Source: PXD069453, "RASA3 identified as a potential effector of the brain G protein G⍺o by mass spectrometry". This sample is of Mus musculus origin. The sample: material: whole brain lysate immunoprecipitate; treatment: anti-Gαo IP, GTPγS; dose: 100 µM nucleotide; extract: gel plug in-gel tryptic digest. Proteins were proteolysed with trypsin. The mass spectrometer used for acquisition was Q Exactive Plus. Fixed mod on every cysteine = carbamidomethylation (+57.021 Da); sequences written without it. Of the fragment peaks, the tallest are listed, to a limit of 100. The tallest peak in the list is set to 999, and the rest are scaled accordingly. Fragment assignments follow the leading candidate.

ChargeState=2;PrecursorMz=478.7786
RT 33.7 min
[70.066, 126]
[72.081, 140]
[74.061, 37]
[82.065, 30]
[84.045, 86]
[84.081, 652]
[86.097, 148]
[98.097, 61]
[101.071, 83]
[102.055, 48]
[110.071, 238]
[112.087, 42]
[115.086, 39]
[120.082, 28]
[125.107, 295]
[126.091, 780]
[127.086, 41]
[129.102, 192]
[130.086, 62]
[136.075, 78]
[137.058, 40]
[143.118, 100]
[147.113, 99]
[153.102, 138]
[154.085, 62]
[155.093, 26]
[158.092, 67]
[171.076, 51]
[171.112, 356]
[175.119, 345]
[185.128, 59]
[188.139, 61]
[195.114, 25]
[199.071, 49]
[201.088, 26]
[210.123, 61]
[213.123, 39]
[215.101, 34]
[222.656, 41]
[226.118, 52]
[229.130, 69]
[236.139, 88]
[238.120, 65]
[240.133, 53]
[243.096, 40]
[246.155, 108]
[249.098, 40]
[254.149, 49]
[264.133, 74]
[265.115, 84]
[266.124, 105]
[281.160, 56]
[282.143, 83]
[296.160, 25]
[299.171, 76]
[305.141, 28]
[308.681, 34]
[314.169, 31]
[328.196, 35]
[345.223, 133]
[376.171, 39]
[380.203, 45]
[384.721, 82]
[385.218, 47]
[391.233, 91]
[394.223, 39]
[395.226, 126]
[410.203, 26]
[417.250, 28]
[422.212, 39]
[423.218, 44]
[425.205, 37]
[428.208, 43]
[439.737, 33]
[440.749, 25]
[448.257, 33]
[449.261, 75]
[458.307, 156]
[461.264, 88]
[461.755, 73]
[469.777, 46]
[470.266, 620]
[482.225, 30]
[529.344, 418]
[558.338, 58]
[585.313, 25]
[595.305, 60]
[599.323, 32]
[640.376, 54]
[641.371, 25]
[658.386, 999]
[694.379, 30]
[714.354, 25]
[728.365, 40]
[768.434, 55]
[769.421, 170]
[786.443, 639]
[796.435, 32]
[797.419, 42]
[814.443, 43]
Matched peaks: y1 (175.119), y2 (246.155), y3 (345.223), y4 (458.307), y5 (529.344), y6 (658.386), y7 (786.443), b1 (171.112), b2 (299.171), b3 (428.208), y1-NH3 (158.092), y2-NH3 (229.130), y3-NH3 (328.196), y6-H2O (640.376), y7-H2O (768.434), y7-NH3 (769.421), y7-H2O^2+ (384.721), b2-H2O (281.160), b2-NH3 (282.143), b3-H2O (410.203), b4-NH3 (482.225), b5-NH3 (595.305), b6-NH3 (694.379), a1 (143.118), p-H2O^2+ (469.777), p-NH3^2+ (470.266), int(AL) (185.128), int(EA) (201.088), int(EAL-H2O) (296.160), int(EAL) (314.169), Imm-V (72.081), Imm-E-H2O (84.045), Imm-K-NH3 (84.081), Imm-L/I (86.097), Imm-Q (101.071), Imm-E (102.055), Imm-R-NH3 (112.087)
Suggested sequence: (+42.01)-KQEALVAR - fairly high
Mods: acetylation on the N-terminus | Mass error: -2.5 ppm | Matched intensity: 57% | Cleavages seen: 7 of 7 | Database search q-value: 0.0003 | Protein's organism: Mus musculus | Neutral mass: 955.543 Da